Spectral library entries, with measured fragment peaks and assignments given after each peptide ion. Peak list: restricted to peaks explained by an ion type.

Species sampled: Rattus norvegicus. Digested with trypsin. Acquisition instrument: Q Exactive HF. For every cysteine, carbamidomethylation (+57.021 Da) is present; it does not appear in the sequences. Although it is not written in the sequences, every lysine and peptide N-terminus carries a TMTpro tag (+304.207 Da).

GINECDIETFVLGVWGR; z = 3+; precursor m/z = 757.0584
> 120.081(100%) F immonium
> 159.092(11%) W immonium
> 175.119(9%) y1
> 232.141(6%) y2
> 305.215(8%) whole tag
> 362.236(8%) b1
> 401.193(6%) y3-NH3
> 418.220(14%) y3
> 475.320(29%) b2
> 517.290(7%) y4
> 574.310(48%) y5
> 589.364(28%) b3
> 687.395(39%) y6
> 718.406(48%) b4
> 786.461(9%) y7
> 878.436(11%) b5
> 933.531(8%) y8
> 976.443(6%) b6-NH3
> 993.464(28%) b6
Certainty: very high

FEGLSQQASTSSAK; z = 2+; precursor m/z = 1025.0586
> 305.215(42%) whole tag
> 424.288(27%) a1
> 451.320(96%) y1
> 452.283(66%) b1
> 522.357(45%) y2
> 553.330(11%) a2
> 581.325(72%) b2
> 609.389(54%) y3
> 638.347(59%) b3
> 696.421(67%) y4
> 723.436(41%) a4
> 751.431(88%) b4
> 797.468(52%) y5
> 820.452(12%) b5-H2O
> 838.462(58%) b5
> 884.500(100%) y6
> 938.529(13%) a6
> 948.512(22%) b6-H2O
> 955.538(85%) y7
> 966.521(56%) b6
> 1016.052(49%) precursor-H2O++
> 1066.582(35%) a7
> 1083.597(47%) y8
> 1094.580(90%) b7
> 1165.618(71%) b8
> 1194.628(11%) y9-NH3
> 1211.655(27%) y9
> 1234.639(11%) b9-H2O
> 1252.650(46%) b9
> 1298.688(68%) y10
> 1335.684(18%) b10-H2O
> 1353.700(23%) b10
> 1411.776(13%) y11
> 1422.718(13%) b11-H2O
> 1440.729(17%) b11
> 1468.793(47%) y12
> 1509.751(18%) b12-H2O
> 1527.763(13%) b12
> 1580.789(19%) b13-H2O
> 1597.834(27%) y13
> 1598.799(22%) b13
Certainty: very high

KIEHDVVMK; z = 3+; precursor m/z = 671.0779
> 110.071(27%) H immonium
> 305.215(22%) whole tag
> 369.262(6%) b1++
> 451.320(44%) y1
> 582.361(30%) y2
> 681.429(24%) y3
> 737.517(6%) b1
> 780.498(23%) y4
> 895.526(16%) y5
> 979.643(23%) b3
> 1032.583(14%) y6
> 1116.703(15%) b4
> 1161.625(7%) y7
> 1231.729(100%) b5
> 1274.717(7%) y8
> 1302.803(7%) a6
> 1330.798(49%) b6
> 1429.868(37%) b7
> 1560.907(14%) b8
Certainty: very high

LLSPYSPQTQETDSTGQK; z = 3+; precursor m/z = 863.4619
> 185.092(3%) internal-SP
> 198.124(4%) internal-PQ-CO
> 212.103(3%) internal-QT-H2O
> 226.119(24%) internal-PQ
> 230.113(10%) internal-QT
> 258.108(4%) internal-QE
> 305.214(8%) whole tag
> 309.156(12%) internal-PQT-H2O
> 313.151(3%) internal-SPQ
> 327.166(13%) internal-PQT
> 330.145(4%) internal-SPY-H2O
> 341.145(3%) internal-TQE-H2O
> 348.155(5%) internal-SPY
> 359.156(6%) internal-TQE
> 390.304(6%) a1
> 418.299(27%) b1
> 451.320(43%) y1
> 455.225(8%) internal-PQTQ
> 531.383(37%) b2
> 562.352(5%) y2-NH3
> 579.379(15%) y2
> 584.268(8%) internal-PQTQE
> 590.420(4%) a3
> 600.404(16%) b3-H2O
> 618.415(85%) b3
> 619.374(4%) y3-NH3
> 636.400(56%) y3
> 697.457(5%) b4-H2O
> 715.467(4%) b4
> 737.448(28%) y4
> 824.480(29%) y5
> 850.536(15%) a5
> 878.531(48%) b5
> 937.568(17%) a6
> 939.507(21%) y6
> 947.553(22%) b6-H2O
> 965.563(100%) b6
> 1022.539(5%) y7-H2O
> 1040.555(26%) y7
> 1044.605(3%) b7-H2O
> 1151.584(5%) y8-H2O
> 1169.598(13%) y8
> 1190.675(14%) b8
> 1273.711(5%) b9-H2O
> 1279.648(3%) y9-H2O
> 1280.633(3%) y9-NH3
> 1291.723(8%) b9
> 1297.656(4%) y9
> 1380.688(3%) y10-H2O
> 1398.704(5%) y10
> 1548.824(5%) b11
> 1605.799(8%) y12-H2O
> 1623.815(8%) y12
Certainty: very high

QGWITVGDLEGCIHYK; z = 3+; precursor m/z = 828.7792
> 110.071(46%) H immonium
> 136.076(11%) Y immonium
> 159.092(52%) W immonium
> 305.215(14%) whole tag
> 433.273(21%) b1
> 451.320(55%) y1
> 490.295(14%) b2
> 614.384(85%) y2
> 648.380(14%) a3
> 676.374(52%) b3
> 751.443(100%) y3
> 789.458(63%) b4
> 864.527(15%) y4
> 872.495(30%) b5-H2O
> 890.506(47%) b5
> 971.564(24%) b6-H2O
> 989.574(27%) b6
> 1024.560(9%) y5
> 1046.598(10%) b7
> 1081.579(31%) y6
> 1161.621(56%) b8
> 1210.623(16%) y7
> 1274.710(12%) b9
> 1323.707(20%) y8
> 1403.750(13%) b10
> 1495.753(13%) y10
> 1592.816(11%) a12
> 1620.799(11%) b12
> 1695.869(18%) y12
> 1733.893(8%) b13
> 1808.955(8%) y13
> 1870.944(10%) b14
Certainty: very high